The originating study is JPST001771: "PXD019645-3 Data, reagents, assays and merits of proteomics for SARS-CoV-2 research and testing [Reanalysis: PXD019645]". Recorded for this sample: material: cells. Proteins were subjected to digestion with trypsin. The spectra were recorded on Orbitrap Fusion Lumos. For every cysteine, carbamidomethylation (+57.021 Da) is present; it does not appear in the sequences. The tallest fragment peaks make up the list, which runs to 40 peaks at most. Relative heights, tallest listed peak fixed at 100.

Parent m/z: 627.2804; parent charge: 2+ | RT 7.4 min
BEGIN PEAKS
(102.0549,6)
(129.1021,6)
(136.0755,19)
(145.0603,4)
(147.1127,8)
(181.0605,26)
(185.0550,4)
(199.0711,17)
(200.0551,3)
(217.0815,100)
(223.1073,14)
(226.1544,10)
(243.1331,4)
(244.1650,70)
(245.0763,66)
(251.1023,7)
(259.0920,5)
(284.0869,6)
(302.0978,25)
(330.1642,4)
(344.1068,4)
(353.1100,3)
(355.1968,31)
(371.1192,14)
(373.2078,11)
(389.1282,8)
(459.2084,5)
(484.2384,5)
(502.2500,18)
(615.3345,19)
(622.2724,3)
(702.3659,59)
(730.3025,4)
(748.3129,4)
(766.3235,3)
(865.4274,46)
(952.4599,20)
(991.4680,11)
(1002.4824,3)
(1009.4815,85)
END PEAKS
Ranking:
- DEGSYSLEEPK (high)
Formula: C53H80N12O23 | Mass error: +0.3 ppm | Share of listed intensity explained: 90% | Bonds covered: 9 of 10 | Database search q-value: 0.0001 | Order not fixed by the main ion series: D1-E2
Ions assigned: 102.0549 imm E; 129.1021 y1-H2O+; 136.0755 imm Y; 145.0603 int GS; 147.1127 y1+; 217.0815 a2+; 223.1073 int SY-CO; 226.1544 y2-H2O+; 243.1331 int LE; 244.1650 y2+; 245.0763 b2+; 251.1023 int SY; 259.0920 int EE; 284.0869 b3-H2O+; 302.0978 b3+; 330.1642 int SLE; 355.1968 y3-H2O+; 371.1192 b4-H2O+; 373.2078 y3+; 389.1282 b4+; 459.2084 int SLEE; 484.2384 y4-H2O+; 502.2500 y4+; 615.3345 y5+; 702.3659 y6+; 865.4274 y7+; 952.4599 y8+; 991.4680 y9-H2O+; 1009.4815 y9+